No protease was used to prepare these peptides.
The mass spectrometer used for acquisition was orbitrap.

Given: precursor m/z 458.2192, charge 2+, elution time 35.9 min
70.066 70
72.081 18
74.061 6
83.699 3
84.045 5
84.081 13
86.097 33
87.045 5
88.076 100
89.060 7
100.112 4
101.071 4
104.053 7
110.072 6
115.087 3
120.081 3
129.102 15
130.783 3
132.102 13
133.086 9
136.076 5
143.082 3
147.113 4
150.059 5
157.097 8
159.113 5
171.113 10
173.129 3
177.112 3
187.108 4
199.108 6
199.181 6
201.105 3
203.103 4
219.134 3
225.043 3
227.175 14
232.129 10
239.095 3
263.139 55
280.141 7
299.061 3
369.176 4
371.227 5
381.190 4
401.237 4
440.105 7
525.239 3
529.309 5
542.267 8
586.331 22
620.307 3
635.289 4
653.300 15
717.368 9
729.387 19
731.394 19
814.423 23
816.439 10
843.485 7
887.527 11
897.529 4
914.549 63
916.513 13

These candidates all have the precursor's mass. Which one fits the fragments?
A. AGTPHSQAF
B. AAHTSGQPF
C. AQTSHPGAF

AAHTSGQPF, listed as B.

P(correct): 99%
Annotation: 70.066 -> imm(P); 263.139 -> y2+; 653.300 -> b7+; 280.141 -> b3+; 110.072 -> imm(H); 74.061 -> imm(T); 84.045 -> imm(Q-NH3); 381.190 -> b4+; 635.289 -> b7-H2O+; 101.071 -> imm(Q); 525.239 -> b6+; 143.082 -> b2+; 120.081 -> imm(F); 115.087 -> a2+